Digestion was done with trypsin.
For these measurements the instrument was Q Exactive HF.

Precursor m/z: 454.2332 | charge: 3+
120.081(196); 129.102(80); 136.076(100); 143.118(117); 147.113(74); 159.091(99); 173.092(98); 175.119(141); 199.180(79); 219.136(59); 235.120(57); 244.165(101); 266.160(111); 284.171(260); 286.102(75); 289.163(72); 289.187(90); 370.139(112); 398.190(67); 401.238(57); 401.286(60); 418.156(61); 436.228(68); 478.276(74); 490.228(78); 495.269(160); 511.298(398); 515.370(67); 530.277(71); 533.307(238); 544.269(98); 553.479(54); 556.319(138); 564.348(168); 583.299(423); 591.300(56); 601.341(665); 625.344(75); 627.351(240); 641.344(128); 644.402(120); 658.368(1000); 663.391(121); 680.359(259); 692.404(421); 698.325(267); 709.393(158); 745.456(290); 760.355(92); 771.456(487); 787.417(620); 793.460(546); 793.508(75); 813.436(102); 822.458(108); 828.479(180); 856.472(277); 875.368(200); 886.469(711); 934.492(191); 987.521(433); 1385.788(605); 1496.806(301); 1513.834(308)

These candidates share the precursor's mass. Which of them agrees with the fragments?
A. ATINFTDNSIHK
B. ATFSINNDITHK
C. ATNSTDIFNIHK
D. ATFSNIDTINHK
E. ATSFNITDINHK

Option C, ATNSTDIFNIHK. Matched b and y ions stand at 3 for A, 3 for B, 8 for C, 4 for D and 4 for E.

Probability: 99%
Assigned peaks: 147.113: y1, 284.171: y2, 511.298: y4, 658.368: y5, 771.456: y6, 886.469: y7, 987.521: y8, 173.092: b2, 129.102: y1-H2O, 266.160: y2-H2O, 641.344: y5-NH3, 418.156: internal-NSTD, 490.228: internal-DIFN, 120.081: immonium F